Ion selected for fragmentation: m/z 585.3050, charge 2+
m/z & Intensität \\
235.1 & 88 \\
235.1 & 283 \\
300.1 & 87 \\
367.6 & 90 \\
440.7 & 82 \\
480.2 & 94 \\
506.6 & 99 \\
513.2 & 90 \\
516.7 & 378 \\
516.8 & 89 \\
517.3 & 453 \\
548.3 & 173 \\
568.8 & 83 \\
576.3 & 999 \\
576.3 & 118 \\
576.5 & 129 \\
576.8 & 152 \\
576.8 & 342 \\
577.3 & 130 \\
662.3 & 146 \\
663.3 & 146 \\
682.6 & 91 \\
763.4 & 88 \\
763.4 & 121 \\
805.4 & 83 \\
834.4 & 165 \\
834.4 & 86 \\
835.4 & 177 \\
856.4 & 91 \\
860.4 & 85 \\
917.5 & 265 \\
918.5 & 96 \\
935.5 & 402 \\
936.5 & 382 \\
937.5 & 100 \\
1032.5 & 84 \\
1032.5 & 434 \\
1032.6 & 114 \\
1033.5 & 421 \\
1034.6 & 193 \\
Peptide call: HPTATNPYIR
Match confidence: 99%
Chemical formula: C52H80N16O15; Error: -3.0 ppm; From protein: 60S large subunit ribosomal protein eL18 (A0A7L5NT31); Residues the ladder does not order: P7-R10
Marked peaks:
548.3: y4
662.3: y5
763.4: y6
834.4: y7
935.5: y8
1032.5: y9
517.3: y9²⁺
235.1: b2
917.5: y8-H2O
480.2: a5
576.3: precursor-H2O²⁺

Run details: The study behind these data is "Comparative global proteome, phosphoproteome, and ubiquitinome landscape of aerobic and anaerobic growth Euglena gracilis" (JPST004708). Source organism: Euglena gracilis. Experimental condition: strain: NIES-48; material: cells; treatment: aerobic; medium: nitrogen-free modified Cramer-Myers medium pH 3.5; extract: K-epsilon-GG ubiquitin remnant peptide enrichment; method: timsTOF HT, 60 min gradient, DDA. Proteins were digested with trypsin. Fragment masses are of low resolution, good to about 0.5 m/z.